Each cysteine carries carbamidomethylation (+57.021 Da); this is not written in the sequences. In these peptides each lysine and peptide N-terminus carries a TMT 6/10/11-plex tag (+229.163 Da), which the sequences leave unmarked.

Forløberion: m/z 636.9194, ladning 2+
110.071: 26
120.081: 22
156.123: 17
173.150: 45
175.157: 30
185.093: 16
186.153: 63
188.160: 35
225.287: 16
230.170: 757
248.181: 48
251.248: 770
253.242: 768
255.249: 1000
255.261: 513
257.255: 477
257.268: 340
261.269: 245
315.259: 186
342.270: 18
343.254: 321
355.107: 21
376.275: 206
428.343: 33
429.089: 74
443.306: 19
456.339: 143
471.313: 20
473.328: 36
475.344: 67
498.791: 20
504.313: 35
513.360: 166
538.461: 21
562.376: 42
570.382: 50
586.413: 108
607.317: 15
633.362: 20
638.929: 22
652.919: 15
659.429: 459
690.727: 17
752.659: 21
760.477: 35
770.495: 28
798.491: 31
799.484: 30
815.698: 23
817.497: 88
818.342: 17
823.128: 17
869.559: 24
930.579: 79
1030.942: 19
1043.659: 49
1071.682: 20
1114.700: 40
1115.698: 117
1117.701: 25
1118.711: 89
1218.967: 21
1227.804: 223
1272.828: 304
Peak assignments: y1+ 376.275, y2+ 475.344, y3+ 562.376, y4+ 659.429, y5+ 760.477, y6+ 817.497, y7+ 930.579, b1+ 343.254, b2+ 456.339, b3+ 513.360, b6+ 798.491, y6-H2O+ 799.484, a1+ 315.259, a2+ 428.343, a6+ 770.495, parent+ 1272.828, tag ion 230.170
Match: LLGTPSVK
How sure: 0.99
Calculated mass: 1271.8219 Da; Precursor mass error: +1.9 ppm; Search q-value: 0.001; Protein: Protein-serine/threonine kinase (A0A3Q2E9Q5); Precursor neutral mass: 1271.824 Da; Order taken from the database: none

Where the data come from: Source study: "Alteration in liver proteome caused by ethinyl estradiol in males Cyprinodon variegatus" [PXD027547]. Sample organism: Cyprinodon variegatus. Sample details: run type: fraction series; material: liver; sex: male; TMT mix: 5 ethinyl estradiol 100 ng/L pools and 5 solvent control (DMSO) pools; time: 7 days exposure. Digest: trypsin. The mass spectrometer was LTQ Orbitrap Elite.